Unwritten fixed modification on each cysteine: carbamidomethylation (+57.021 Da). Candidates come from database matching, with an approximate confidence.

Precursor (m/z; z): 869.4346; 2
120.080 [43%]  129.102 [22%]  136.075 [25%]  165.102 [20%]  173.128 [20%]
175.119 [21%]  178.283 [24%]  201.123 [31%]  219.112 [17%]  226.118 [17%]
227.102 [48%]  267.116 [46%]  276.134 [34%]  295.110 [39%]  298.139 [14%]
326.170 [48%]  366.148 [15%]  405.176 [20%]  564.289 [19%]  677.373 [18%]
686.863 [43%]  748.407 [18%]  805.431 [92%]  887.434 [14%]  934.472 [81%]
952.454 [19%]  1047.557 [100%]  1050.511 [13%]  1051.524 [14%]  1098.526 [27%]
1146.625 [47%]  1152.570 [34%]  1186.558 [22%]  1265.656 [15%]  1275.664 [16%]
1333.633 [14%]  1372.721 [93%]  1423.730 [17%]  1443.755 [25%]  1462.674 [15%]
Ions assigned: y1 +R 175.119 | y4 +NFQ 564.289 | y5 +I 677.373 | y6 +A 748.407 | y7 +G 805.431 | y8 +E 934.472 | y9 +L 1047.557 | y10 +V 1146.625 | y11 +E 1275.664 | y12 +P 1372.721 | y12(2+) 686.863 | y13 +A 1443.755 | b2 +YM 295.110 | b3 +A 366.148 | a2 267.116 | int(PE) 227.102 | int(FQ) 276.134 | int(APE) 298.139 | int(PEV) 326.170 | immonium F 120.080 | immonium Y 136.075
Match: YMAPEVLEGAINFQR
Conf.: near certain
Mods: none | Monoisotopic mass: 1736.8556 Da | Share of listed intensity explained: 70% | Bonds covered: 11 of 14 | Residues the ladder does not order: Y1-M2, N12-Q14

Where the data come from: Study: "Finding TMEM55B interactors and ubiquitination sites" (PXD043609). Sample: Homo sapiens. The sample: strain: U2OS; material: cells; genotype: overexpression of TMEM55B-GFP; extract: GFP immunoprecipitation, gel bands. The sample was digested using trypsin. Recorded with HCD fragmentation (instrument: Orbitrap Fusion Lumos).